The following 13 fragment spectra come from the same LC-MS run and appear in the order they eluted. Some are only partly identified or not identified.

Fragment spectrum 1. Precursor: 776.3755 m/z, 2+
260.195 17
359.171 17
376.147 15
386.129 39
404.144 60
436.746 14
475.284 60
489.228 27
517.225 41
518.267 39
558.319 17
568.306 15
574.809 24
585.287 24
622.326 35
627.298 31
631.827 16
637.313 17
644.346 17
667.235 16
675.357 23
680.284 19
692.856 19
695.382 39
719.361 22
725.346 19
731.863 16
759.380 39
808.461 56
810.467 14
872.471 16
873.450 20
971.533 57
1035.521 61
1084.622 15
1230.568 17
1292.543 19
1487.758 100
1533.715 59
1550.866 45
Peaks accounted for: 260.195 y2, 376.147 a4, 386.129 b4-H2O, 404.144 b4, 475.284 y4, 489.228 a5, 517.225 b5, 518.267 y8^2+, 558.319 y5-CH4SO, 574.809 y9^2+, 622.326 y5, 631.827 y10^2+, 675.357 y11^2+, 680.284 b6, 695.382 y6-CH4SO, 759.380 y6, 808.461 y7-CH4SO, 872.471 y7, 971.533 y8-CH4SO, 1035.521 y8, 1292.543 b11
Call: DSSNLYLHM[Oxidation]SQLK (prob. 99%)

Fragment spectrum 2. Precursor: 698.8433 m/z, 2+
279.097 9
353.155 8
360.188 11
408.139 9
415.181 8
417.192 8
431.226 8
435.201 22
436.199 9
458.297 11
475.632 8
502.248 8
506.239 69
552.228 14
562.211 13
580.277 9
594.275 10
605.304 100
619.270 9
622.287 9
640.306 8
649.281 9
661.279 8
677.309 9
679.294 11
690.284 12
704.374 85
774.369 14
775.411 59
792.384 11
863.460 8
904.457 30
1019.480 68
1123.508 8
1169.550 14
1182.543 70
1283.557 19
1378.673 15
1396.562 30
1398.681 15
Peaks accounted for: 279.097 internal YD, 360.188 b3-H2O, 408.139 internal YDE, 415.181 internal DEAV, 417.192 y3-H2O, 435.201 y3, 506.239 y4, 605.304 y5, 704.374 y6, 774.369 b7-H2O, 775.411 y7, 904.457 y8, 1019.480 y9, 1182.543 y10
Call: LTYDEAVVAC[Carbamidomethyl]QK (prob. 99%)

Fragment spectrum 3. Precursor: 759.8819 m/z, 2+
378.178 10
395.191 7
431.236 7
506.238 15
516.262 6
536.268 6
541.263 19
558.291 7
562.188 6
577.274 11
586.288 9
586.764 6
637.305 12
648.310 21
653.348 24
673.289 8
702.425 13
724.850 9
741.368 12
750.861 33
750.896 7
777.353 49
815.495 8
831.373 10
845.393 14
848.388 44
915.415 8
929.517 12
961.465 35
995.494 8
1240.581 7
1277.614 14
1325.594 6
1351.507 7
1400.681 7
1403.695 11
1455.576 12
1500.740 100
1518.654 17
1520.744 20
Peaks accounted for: 378.178 y3, 506.238 y4, 536.268 y10-H2O^2+, 541.263 b5-NH3, 558.291 b5, 577.274 y5, 648.310 y6, 777.353 y7, 831.373 y8-NH3, 848.388 y8, 961.465 y9, 1277.614 y12
Call: QLSTQLAEAAQC[Carbamidomethyl]AK (prob. 99%)

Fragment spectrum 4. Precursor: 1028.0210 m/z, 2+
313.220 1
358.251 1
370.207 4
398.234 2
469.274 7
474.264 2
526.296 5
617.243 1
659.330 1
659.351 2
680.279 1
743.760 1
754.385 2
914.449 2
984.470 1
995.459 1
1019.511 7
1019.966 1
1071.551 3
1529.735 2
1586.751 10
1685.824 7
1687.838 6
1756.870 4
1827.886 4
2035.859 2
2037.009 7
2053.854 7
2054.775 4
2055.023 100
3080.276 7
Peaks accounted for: 370.207 b4, 469.274 b5, 474.264 y5, 526.296 b6, 659.351 y7, 754.385 b8, 914.449 y19^2+, 984.470 b10, 1019.511 precursor-NH3^2+, 1071.551 y11, 1529.735 y15, 1586.751 y16, 1685.824 y17, 1756.870 y18, 1827.886 y19, 2055.023 precursor
Call: VQAAVGPMTENLGQGQGQAAK (prob. 90%)

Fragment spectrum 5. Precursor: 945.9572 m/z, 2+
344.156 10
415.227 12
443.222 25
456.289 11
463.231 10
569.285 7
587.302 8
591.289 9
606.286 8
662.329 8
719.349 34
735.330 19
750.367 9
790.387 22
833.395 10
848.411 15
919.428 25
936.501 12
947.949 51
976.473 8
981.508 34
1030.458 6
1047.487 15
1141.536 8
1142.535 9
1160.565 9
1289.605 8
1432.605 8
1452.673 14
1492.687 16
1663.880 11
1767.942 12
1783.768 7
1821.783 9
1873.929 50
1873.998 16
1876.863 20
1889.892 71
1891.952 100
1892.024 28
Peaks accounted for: 456.289 y4, 569.285 b6-H2O, 587.302 b6, 750.367 b7, 981.508 y9, 1141.536 y10, 1142.535 y10 isotope, 1492.687 y13
Call: GEVITSYC[Carbamidomethyl]PANNEPIAR (prob. 90%)

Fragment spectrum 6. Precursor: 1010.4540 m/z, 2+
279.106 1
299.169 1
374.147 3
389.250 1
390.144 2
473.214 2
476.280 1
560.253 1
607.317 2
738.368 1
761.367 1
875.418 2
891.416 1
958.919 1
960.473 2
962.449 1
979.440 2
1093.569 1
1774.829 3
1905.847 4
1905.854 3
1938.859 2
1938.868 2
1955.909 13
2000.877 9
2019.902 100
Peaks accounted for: 389.250 y3, 390.144 b3, 473.214 y8-NH3^2+, 476.280 y4, 560.253 b5, 607.317 y5, 738.368 y6, 875.418 y7, 962.449 y8, 1905.854 y16, 2019.902 precursor
Call: NM[Oxidation]QVASFTYSHMMSLTR (prob. 85%)

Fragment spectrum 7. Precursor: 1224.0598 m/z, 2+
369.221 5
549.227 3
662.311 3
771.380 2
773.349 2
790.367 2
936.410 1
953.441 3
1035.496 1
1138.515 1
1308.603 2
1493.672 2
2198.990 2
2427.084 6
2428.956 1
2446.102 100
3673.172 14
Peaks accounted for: 369.221 y3, 549.227 b5, 662.311 b6, 771.380 y6, 773.349 b7-NH3, 790.367 b7, 936.410 b8-NH3, 953.441 b8, 1035.496 y8, 1138.515 b10, 1308.603 y10, 1493.672 y12, 2446.102 precursor
Call: FTGNEIQYGQSWTYEC[Carbamidomethyl]LPPR with an M+1 precursor (prob. 90%)

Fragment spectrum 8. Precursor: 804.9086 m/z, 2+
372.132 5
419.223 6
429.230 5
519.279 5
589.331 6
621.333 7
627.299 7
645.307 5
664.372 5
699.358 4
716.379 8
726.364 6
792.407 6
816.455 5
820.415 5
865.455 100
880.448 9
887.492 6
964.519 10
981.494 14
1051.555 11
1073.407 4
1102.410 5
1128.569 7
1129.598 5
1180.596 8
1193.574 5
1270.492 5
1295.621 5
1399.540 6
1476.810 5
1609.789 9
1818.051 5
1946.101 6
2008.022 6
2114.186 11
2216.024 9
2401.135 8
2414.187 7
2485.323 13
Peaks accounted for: 429.230 b4, 621.333 y5, 627.299 b6-H2O, 645.307 b6, 726.364 b7-H2O, 865.455 y7, 964.519 y8, 1051.555 y9, 1180.596 y10, 1295.621 y11
Call: SLLDESVPFTPTFR (prob. 90%)

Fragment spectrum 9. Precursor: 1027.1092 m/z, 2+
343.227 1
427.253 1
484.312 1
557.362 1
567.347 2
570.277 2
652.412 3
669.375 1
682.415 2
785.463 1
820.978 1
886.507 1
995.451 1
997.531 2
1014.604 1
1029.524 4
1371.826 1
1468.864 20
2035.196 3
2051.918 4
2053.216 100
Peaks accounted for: 484.312 b5, 567.347 b6-H2O, 682.415 b7, 785.463 y14^2+, 820.978 y15^2+, 886.507 y8, 1014.604 y9, 1371.826 y12, 1468.864 y13, 2053.216 precursor
Call: LSLVATPPFIKPGLPYAIR (prob. 90%)

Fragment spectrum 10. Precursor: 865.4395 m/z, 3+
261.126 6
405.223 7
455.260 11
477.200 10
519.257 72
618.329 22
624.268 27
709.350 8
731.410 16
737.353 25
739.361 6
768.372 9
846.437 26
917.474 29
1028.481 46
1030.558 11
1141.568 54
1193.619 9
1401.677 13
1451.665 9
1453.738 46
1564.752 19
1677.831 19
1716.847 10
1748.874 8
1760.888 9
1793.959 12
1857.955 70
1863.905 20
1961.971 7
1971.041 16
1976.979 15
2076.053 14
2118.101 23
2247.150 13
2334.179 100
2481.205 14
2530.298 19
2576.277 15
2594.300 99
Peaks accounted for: 261.126 b2, 405.223 internal IPGH, 455.260 y4-CH4SO, 477.200 b4, 519.257 y4, 618.329 y5, 624.268 b5, 731.410 y6, 737.353 b6, 846.437 y7, 917.474 y8, 1028.481 b9, 1030.558 y9, 1141.568 b10, 1193.619 y10, 1401.677 b12, 1453.738 y12, 1564.752 b13, 1677.831 b14, 1748.874 b15, 1760.888 y15, 1793.959 y16-CH4SO, 1857.955 y16, 1863.905 b16, 1971.041 y17, 1976.979 b17, 2076.053 b18, 2118.101 y18, 2247.150 y19, 2334.179 y20, 2481.205 y21, 2594.300 precursor
Call: IM[Oxidation]SEFIPGHIPYYLADLVPM[Oxidation]QK (prob. 99%)

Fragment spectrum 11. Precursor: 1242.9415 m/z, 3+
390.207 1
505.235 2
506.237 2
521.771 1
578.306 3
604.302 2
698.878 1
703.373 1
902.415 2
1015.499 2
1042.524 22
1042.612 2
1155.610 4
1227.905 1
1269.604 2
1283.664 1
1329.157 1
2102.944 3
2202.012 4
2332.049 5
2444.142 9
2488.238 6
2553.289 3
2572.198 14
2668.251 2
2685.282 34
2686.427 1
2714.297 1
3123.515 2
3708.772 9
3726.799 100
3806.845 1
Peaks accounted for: 390.207 y4, 505.235 y5, 521.771 y10^2+, 578.306 y11^2+, 604.302 y6, 698.878 y13^2+, 703.373 y7, 902.415 b7, 1015.499 b8, 1042.524 y10, 1155.610 y11, 1283.664 y12, 2102.944 b18, 2202.012 b19, 2444.142 b21, 2572.198 b22, 2668.251 b23-NH3, 2685.282 b23, 3123.515 b27, 3726.799 precursor
Call: SHTYNWLLC[Carbamidomethyl]PTGEALTEEVELQLPQNVVDGSAR (prob. 90%)

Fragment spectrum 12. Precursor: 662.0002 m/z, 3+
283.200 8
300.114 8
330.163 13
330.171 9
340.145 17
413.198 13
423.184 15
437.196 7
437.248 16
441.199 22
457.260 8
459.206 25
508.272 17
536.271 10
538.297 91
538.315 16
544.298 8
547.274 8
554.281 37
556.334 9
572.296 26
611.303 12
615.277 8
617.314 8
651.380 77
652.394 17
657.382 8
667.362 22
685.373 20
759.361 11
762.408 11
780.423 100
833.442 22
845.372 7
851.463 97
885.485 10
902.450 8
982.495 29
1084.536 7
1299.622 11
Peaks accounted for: 330.163 a3, 340.145 b3-H2O, 437.248 y3, 441.199 b4-H2O, 459.206 b4, 538.297 y4, 544.298 a5, 554.281 b5-H2O, 572.296 b5, 651.380 y5, 657.382 a6, 667.362 b6-H2O, 685.373 b6, 762.408 y6-H2O, 780.423 y6, 833.442 y7-H2O, 851.463 y7, 982.495 y8, 1299.622 y11
Call: ELDTLITDTMAELTVYR (prob. 99%)

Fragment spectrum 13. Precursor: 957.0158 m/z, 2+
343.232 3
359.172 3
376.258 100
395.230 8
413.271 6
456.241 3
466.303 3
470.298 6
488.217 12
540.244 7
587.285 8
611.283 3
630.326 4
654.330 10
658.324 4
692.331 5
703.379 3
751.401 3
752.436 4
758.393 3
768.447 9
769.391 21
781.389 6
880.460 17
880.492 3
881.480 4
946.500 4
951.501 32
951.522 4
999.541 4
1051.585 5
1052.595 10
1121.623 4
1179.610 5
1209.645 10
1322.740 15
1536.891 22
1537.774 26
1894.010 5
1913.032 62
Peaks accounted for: 343.232 y3-H2O, 611.283 b6, 692.331 b7-H2O, 880.460 b9, 951.501 b10, 1913.032 precursor
Call: HEVSASVVAATAGSIATTIK (prob. 60%)

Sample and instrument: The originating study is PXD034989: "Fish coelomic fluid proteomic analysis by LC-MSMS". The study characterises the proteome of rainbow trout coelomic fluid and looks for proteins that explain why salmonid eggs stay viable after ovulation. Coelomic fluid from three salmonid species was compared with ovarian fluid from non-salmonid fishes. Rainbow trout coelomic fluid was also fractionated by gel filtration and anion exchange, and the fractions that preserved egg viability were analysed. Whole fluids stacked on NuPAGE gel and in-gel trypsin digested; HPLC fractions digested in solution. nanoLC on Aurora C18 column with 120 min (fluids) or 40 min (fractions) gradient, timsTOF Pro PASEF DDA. Digestion: trypsin. Instrument = timsTOF Pro.